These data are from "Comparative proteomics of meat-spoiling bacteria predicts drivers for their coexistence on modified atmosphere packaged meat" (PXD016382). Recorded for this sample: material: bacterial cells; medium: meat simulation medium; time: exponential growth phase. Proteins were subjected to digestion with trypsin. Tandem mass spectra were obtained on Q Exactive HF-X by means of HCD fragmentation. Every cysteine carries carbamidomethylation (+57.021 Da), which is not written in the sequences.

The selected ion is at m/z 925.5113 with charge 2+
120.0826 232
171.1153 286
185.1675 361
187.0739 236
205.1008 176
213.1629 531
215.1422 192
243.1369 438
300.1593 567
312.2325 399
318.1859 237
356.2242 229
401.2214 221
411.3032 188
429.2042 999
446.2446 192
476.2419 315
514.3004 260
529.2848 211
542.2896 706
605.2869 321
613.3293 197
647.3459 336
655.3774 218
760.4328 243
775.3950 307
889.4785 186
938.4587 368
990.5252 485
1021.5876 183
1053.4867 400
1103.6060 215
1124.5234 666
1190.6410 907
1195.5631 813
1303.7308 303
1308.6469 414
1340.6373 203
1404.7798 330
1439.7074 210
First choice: FGLQTISLTELGENSLK
How sure: 99%
Modifications: none; Monoisotopic mass: 1848.9833 Da; Intensity explained: 28%; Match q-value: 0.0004; Protein's organism: Carnobacterium divergens; Residues whose order the peaks leave open: F1-G2, G12-K17
Assigned peaks:
120.0826 232 imm F
171.1153 286 ?
185.1675 361 ?
187.0739 236 ?
205.1008 176 b2
213.1629 531 ?
215.1422 192 ?
243.1369 438 ?
300.1593 567 ?
312.2325 399 ?
318.1859 237 b3
356.2242 229 ?
401.2214 221 ?
411.3032 188 ?
429.2042 999 ?
446.2446 192 b4
476.2419 315 ?
514.3004 260 ?
529.2848 211 b5-H2O
542.2896 706 ?
605.2869 321 ?
613.3293 197 ?
647.3459 336 y6
655.3774 218 ?
760.4328 243 y7
775.3950 307 ?
889.4785 186 y8
938.4587 368 ?
990.5252 485 y9
1021.5876 183 ?
1053.4867 400 ?
1103.6060 215 y10
1124.5234 666 ?
1190.6410 907 y11
1195.5631 813 ?
1303.7308 303 y12
1308.6469 414 ?
1340.6373 203 ?
1404.7798 330 y13
1439.7074 210 ?
Apparently also in the isolation window: DAIELLAADYGIEAEEK [z=2] - b2 187.0739, b3 300.1593, b4 429.2042, y4 476.2419, b5 542.2896, y5 605.2869, b6 655.3774, y7 775.3950, y8 938.4587, y9 1053.4867, y10 1124.5234, y11 1195.5631, y12 1308.6469